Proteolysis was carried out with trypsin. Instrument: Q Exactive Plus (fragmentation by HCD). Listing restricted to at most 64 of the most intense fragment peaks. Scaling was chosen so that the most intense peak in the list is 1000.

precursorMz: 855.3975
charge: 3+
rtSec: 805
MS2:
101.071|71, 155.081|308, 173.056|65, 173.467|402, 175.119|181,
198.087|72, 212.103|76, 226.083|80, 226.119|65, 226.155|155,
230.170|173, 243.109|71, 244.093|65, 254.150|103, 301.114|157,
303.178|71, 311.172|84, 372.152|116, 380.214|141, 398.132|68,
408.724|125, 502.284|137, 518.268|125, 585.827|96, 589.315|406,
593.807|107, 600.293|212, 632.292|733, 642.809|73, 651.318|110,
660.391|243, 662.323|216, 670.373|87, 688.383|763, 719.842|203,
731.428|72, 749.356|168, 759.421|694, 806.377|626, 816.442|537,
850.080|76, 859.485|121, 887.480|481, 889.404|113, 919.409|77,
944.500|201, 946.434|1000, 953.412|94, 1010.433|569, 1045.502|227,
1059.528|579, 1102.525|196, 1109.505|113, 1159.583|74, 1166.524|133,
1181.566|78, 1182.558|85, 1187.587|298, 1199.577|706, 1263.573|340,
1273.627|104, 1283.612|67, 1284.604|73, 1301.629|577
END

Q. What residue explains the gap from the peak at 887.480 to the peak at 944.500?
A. The step is 57.020; glycine (G) has residue mass 57.021 and matches it.

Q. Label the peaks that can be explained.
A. y1 (175.119), y2 (303.178), y4 (518.268), y6 (662.323), y7 (749.356), y8 (806.377), y9 (953.412), y10 (1010.433), y11 (1109.505), y12 (1166.524), y13 (1263.573), y13^2+ (632.292), b3 (502.284), b4 (589.315), b5 (688.383), b6 (759.421), b7 (816.442), b8 (887.480), b9 (944.500), b10 (1059.528), b11 (1187.587), b12 (1301.629), y10-CH4SO (946.434), y11-CH4SO (1045.502), y12-CH4SO (1102.525), y13-CH4SO (1199.577), y13-CH4SO^2+ (600.293), b5-H2O (670.373), b12-H2O (1283.612), b12-NH3 (1284.604), a5 (660.391), a6 (731.428), a8 (859.485), a12 (1273.627), internal PG (155.081), internal GD (173.056), internal NP (212.103), internal QN (243.109), internal DQ (244.093), internal PGV (254.150), internal GDQ (301.114), internal PGVG (311.172), internal AGDQ (372.152), imm(Q) (101.071), tag ion (230.170)

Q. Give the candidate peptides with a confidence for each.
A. [TMT6plex]-TGNSVAGAGDQNPGVGM[Oxidation]GSGSSQQR [fairly confident]